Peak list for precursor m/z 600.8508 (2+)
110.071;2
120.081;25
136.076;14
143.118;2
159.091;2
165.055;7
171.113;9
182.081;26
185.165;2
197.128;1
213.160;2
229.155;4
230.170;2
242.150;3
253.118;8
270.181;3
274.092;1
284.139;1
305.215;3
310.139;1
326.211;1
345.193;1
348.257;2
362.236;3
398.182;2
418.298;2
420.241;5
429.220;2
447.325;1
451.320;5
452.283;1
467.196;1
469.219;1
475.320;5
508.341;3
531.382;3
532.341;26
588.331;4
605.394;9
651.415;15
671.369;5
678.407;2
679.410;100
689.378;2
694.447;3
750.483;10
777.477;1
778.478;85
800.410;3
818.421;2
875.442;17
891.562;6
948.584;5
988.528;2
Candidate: [+304.2071]-GLGFVLGAY
Match confidence: very high, 99%
Other contenders: none close
Formula: C52[13C]7H90N10[15N]2O14
Precursor error: -0.4 ppm
Explained intensity: 78%
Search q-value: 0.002
Organism: Rattus norvegicus
Observed mass: 1199.687 Da
Peptide ends: one end was not made by the enzyme
Residues whose order the peaks leave open: none
Ions assigned: 182.081 -> y1 | 253.118 -> y2 | 310.139 -> y3 | 362.236 -> b1 | 475.320 -> b2 | 532.341 -> b3 | 679.410 -> b4 | 778.478 -> b5 | 891.562 -> b6 | 948.584 -> b7 | 447.325 -> a2 | 651.415 -> a4 | 750.483 -> a5 | 143.118 -> LG-CO internal | 171.113 -> LG internal | 185.165 -> VL-CO internal | 213.160 -> VL internal | 242.150 -> LGA internal | 270.181 -> VLG internal | 120.081 -> immonium F | 136.076 -> immonium Y | 305.215 -> intact tag

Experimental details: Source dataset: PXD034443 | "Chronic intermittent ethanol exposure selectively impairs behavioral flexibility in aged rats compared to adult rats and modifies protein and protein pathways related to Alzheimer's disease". The sample originates from Rattus norvegicus. Sample details: material: hippocampus; time: young adult (8 weeks old at start); tmt mix: ethanol gavage and water gavage rats; fraction: 18. Proteolysis was carried out with trypsin. Run on Q Exactive HF.